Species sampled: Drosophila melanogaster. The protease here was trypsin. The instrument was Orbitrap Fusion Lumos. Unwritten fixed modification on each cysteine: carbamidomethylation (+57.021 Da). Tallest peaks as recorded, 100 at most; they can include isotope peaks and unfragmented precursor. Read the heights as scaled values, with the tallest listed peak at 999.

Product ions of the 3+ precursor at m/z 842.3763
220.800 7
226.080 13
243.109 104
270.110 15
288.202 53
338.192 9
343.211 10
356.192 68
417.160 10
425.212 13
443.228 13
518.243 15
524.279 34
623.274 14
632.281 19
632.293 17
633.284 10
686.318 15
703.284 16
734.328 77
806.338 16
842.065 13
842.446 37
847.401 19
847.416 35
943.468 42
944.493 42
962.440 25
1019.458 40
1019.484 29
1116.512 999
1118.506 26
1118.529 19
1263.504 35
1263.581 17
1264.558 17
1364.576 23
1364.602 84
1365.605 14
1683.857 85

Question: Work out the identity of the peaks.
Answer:
288.202,y2 +LR
734.328,y6
847.416,y7 +I
962.440,y8 +D
1019.458,y9 +G
1116.512,y10 +P
632.281,y11++ +M(ox)
1364.602,y12 +T
243.109,b2 +NQ
356.192,b3 +I
443.228,b4 +S
623.274,y11-H2O++
226.080,b2-NH3
425.212,b4-H2O
524.279,b5-H2O
270.110,int(PGD)
1365.605,y12 13C

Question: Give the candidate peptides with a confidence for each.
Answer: NQISVGSCSEVTM(ox)PGDITDDDLR
Confidence: 99%

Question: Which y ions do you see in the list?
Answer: y2, y6, y7, y8, y9, y10, y11 and y12.

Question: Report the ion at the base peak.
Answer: m/z 1116.512 corresponds to y10, i.e. the last 10 residues (PGDITDDDLR), charge 1+.

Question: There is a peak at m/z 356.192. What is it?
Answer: m/z 356.192 corresponds to b3, i.e. the first 3 residues (NQI), charge 1+.